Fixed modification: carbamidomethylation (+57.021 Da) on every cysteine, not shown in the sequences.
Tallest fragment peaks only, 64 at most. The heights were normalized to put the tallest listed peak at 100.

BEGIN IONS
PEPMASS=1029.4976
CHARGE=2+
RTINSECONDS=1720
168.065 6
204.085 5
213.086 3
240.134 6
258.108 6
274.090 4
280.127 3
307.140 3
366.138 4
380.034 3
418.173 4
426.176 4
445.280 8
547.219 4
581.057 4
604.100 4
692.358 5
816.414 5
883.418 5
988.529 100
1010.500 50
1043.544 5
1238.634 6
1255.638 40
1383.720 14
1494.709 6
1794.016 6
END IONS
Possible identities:
- ASMQEQKPDVQEQNAQVK (prob. 90%)
PTMs: none
Molecular formula: C84H140N26O32S
Theoretical neutral mass: 2056.9848 Da
Cleavages seen: 7 of 17
Measured neutral mass: 2056.981 Da
Peak assignments: 445.280 y4, 816.414 y7, 1043.544 y9, 1255.638 y11, 1383.720 y12, 692.358 y12++, 418.173 b4, 547.219 b5

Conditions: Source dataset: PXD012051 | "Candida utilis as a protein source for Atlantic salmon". Species: Salmo salar. Sample details: material: blood plasma. Enzyme: trypsin. For these measurements the instrument was Q Exactive.